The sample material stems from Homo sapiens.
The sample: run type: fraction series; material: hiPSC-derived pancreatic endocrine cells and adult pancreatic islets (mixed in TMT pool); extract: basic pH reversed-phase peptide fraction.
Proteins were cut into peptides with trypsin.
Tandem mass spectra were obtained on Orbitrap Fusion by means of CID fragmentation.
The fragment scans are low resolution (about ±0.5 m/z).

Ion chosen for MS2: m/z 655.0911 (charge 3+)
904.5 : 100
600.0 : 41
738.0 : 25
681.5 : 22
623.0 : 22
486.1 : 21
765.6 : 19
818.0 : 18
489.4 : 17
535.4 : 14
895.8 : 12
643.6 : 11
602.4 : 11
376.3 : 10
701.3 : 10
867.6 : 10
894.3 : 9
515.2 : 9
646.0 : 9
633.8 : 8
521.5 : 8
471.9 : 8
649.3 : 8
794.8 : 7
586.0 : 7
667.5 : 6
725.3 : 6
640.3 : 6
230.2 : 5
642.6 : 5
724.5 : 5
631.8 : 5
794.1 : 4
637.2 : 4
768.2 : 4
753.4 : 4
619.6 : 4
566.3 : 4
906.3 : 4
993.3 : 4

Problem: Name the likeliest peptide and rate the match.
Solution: (tmt)-VVK(tmt)GQVEYLLK(tmt) (prob. 99%)

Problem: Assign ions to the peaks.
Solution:
mz,ion
376.3,y1
486.1,b5++
489.4,y2
535.4,b6++
600.0,b7++
602.4,y3
649.3,parent-H2O+++
681.5,b8++
738.0,b9++
765.6,y4
794.8,b10++
818.0,y10++

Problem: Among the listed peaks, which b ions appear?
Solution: b5, b6, b7, b8, b9 and b10.

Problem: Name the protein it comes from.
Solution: Chromobox protein homolog 5 (CBX5, P45973), residues 30 to 40.

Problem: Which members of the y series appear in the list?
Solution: y1, y2, y3, y4 and y10.

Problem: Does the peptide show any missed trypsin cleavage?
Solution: 1 missed, following K3.